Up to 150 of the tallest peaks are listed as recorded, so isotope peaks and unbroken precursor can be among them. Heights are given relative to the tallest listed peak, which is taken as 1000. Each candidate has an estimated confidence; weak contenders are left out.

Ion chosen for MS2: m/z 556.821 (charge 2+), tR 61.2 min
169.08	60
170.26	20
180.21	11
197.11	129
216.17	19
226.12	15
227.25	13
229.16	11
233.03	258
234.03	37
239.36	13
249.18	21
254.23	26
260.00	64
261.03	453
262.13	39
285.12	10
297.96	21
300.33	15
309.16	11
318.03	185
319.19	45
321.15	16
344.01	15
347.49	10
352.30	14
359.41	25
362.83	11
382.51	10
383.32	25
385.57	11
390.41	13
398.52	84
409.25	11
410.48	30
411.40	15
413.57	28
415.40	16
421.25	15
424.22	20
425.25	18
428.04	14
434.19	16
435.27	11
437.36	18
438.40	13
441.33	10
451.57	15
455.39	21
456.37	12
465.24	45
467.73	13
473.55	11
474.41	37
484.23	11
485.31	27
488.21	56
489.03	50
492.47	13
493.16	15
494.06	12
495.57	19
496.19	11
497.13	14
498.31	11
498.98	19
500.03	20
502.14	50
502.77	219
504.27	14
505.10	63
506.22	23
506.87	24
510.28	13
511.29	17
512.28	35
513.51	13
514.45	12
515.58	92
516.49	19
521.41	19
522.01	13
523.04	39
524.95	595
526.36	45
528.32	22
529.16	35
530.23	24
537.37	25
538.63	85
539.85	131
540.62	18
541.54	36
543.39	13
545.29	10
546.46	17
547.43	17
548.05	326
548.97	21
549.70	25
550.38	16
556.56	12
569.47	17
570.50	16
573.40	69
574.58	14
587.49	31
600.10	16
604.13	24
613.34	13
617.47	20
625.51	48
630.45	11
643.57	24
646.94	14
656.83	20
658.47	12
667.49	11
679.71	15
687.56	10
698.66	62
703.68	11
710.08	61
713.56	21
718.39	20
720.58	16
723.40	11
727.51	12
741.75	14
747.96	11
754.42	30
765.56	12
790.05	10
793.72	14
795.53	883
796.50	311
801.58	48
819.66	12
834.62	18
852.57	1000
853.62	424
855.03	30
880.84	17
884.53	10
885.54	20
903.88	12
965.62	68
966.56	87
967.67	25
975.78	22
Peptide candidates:
* M(ox)LGPPLEVLK (confidence 99%)
PTMs: oxidation on M1
Elemental formula: C51H89N11O14S
Share of listed intensity explained: 52%
Bonds covered: 7 of 9
Source protein: Serine/threonine-protein kinase greatwall (MASTL, Q96GX5)
Neutral mass: 1111.627 Da
Order not shown by the fragments: V8-L9
Ions assigned: y3 = 359.41 | y4 = 488.21 | y7 = 795.53 | y7++ = 398.52 | y8 = 852.57 | y9 = 965.62 | b2 = 261.03 | b3 = 318.03 | b5 = 512.28 | b6 = 625.51 | b7 = 754.42 | b9 = 966.56 | a2 = 233.03 | parent-H2O++ = 548.05 | y7 isotope = 796.50 | y8 isotope = 853.62 | b9 isotope = 967.67

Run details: The sample comes from Homo sapiens. Enzymatic digestion was performed using trypsin. Which instrument and fragmentation? LTQ Orbitrap Velos and CID. Low-resolution MS/MS; allow 0.5 m/z on fragment masses.